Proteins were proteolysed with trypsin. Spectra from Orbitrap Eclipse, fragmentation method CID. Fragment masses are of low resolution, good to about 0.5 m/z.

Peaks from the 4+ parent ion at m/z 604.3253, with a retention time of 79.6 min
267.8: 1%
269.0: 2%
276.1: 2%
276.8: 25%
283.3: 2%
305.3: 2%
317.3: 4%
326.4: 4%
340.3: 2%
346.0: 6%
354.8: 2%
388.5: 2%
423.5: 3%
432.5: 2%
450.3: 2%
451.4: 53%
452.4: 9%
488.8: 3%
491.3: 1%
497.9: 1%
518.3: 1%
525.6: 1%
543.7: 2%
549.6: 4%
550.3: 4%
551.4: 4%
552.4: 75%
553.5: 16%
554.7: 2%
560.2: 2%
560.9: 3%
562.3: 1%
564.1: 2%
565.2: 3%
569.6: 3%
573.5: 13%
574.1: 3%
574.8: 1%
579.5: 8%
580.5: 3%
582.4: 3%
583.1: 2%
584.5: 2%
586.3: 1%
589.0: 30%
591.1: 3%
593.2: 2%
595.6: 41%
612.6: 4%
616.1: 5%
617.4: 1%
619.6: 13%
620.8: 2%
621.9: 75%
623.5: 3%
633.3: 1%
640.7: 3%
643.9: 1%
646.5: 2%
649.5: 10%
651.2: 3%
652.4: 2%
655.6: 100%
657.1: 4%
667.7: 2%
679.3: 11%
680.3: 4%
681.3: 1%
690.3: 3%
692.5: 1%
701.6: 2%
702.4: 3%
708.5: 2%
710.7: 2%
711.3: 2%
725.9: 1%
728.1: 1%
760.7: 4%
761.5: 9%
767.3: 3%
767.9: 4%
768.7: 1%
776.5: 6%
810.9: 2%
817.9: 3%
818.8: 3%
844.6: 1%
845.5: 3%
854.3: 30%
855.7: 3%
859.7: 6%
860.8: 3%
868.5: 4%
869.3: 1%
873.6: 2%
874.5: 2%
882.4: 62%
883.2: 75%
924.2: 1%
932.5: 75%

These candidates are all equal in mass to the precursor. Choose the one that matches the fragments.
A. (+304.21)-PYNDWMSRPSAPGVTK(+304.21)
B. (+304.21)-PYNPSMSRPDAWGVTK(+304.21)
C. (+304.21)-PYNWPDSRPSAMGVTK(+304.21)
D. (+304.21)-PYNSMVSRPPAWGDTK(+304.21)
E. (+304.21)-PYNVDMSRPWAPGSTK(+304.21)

Choose B, (+304.21)-PYNPSMSRPDAWGVTK(+304.21).

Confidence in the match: 99%
Explained peaks:
451.4 → y1
552.4 → y2
276.8 → y2++
708.5 → y4
679.3 → b3
619.6 → b8++
854.3 → b12++
882.4 → b13++
573.5 → y13-H2O+++
452.4 → y1 M+1
553.5 → y2 M+1
680.3 → b3 M+1